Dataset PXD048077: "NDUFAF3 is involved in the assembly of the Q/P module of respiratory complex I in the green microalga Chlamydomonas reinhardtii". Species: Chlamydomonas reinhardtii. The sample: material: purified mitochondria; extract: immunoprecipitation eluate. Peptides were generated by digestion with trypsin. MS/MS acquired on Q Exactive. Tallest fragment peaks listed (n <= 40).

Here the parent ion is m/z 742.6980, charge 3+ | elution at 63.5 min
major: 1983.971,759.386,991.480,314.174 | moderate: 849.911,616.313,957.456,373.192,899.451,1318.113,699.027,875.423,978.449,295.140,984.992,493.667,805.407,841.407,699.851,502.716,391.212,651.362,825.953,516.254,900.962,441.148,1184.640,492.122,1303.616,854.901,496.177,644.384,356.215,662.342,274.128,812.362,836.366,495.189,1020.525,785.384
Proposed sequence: (+42.01)-SIADVLEGKDYSFPKEEEK (90%)
Chemical formula: C99H152N22O36
Calculated mass: 2225.0740 Da
Error: -0.8 ppm
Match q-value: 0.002
Species: Chlamydomonas reinhardtii
Order not fixed by the main ion series: S1-I2, L6-F13, K15-K19
What each peak is: y17 at 1983.971, y6 at 759.386, b3 at 314.174, y14(2+) at 849.911, y15(2+) at 899.451, y14-NH3(2+) at 841.407, b12-NH3 at 1303.616, y5 at 662.342